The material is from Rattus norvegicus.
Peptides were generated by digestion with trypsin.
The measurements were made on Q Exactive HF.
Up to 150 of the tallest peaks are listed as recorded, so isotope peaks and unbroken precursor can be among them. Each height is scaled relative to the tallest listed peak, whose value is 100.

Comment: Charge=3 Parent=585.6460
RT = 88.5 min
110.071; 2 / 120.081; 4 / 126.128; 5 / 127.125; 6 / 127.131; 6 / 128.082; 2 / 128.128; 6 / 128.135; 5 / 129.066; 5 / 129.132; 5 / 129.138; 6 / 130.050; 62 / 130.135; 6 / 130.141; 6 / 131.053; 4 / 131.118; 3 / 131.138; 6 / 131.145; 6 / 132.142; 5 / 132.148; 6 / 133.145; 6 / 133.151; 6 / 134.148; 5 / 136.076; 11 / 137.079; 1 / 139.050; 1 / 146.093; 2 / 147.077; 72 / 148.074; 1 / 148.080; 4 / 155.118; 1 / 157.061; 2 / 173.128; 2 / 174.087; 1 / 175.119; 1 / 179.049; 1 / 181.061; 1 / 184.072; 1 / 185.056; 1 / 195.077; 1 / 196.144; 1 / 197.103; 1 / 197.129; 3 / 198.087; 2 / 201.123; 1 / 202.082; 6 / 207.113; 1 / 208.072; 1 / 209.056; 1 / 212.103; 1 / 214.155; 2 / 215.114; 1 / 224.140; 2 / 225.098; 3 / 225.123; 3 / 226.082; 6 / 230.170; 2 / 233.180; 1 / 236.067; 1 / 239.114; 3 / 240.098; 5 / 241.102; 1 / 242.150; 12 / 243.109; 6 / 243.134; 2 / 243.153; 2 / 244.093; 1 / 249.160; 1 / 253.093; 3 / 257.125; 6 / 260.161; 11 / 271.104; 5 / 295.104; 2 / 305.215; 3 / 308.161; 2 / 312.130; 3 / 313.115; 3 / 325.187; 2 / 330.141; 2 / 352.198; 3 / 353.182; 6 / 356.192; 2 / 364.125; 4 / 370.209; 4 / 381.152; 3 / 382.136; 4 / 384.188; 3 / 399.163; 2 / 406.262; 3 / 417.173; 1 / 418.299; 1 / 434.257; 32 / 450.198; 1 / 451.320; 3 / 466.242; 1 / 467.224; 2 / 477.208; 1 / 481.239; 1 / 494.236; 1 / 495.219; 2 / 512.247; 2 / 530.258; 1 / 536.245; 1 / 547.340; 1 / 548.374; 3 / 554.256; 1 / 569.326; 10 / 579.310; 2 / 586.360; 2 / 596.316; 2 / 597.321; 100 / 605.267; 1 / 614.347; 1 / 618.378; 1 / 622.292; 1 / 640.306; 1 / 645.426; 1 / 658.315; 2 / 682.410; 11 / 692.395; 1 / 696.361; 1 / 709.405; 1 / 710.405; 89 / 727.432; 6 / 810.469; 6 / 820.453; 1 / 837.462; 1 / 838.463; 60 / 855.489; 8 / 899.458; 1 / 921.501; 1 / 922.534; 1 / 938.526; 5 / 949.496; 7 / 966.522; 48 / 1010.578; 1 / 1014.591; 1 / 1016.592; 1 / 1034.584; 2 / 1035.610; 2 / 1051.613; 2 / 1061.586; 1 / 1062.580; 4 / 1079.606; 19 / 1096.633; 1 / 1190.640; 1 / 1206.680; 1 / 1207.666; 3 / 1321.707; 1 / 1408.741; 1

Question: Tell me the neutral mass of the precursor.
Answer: The value is 1753.916 Da, the product of (m/z − 1.00728) and 3.

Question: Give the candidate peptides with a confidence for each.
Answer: (tmtpro)-EYLQQLQNSSLQ
Reliability: 99%

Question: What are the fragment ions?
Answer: y1 (147.077), y2 (260.161), b1 (434.257), b2 (597.321), b3 (710.405), b4 (838.463), b5 (966.522), b6 (1079.606), b7 (1207.666), b8 (1321.707), b9 (1408.741), y1-H2O (129.066), y2-H2O (242.150), y2-NH3 (243.134), y5-H2O (530.258), y6-H2O (658.315), y8-H2O (899.458), b2-H2O (579.310), b3-H2O (692.395), b4-H2O (820.453), b5-NH3 (949.496), b6-H2O (1061.586), b6-NH3 (1062.580), b7-NH3 (1190.640), a1 (406.262), a2 (569.326), a3 (682.410), a4 (810.469), a5 (938.526), a6 (1051.613), internal SL-CO (173.128), internal NS-CO (174.087), internal NS-H2O (184.072), internal SL (201.123), internal NS (202.082), internal QN-CO (215.114), internal QN (243.109), internal QQ (257.125), internal QNS-H2O (312.130), internal QNS (330.141), internal LQN (356.192), internal LQQ (370.209), internal QNSS (417.173), imm(Y) (136.076), whole tag (305.215), tag reporter (126.128), tag reporter (127.125), tag reporter (127.131), tag reporter (128.128), tag reporter (128.135), tag reporter (129.132), tag reporter (129.138), tag reporter (130.135), tag reporter (130.141), tag reporter (131.138), tag reporter (131.145), tag reporter (132.142), tag reporter (132.148), tag reporter (133.145), tag reporter (133.151), tag reporter (134.148), imm(Y) iso1 (137.079), y1 iso1 (148.080), y2-H2O iso1 (243.153)

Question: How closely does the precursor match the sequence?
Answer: Calc. m/z 585.6463, error -0.5 ppm.

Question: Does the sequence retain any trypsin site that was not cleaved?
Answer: No.

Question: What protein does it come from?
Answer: Cysteine--tRNA ligase, cytoplasmic (Cars1, A6HYC6), residues 820 to 831.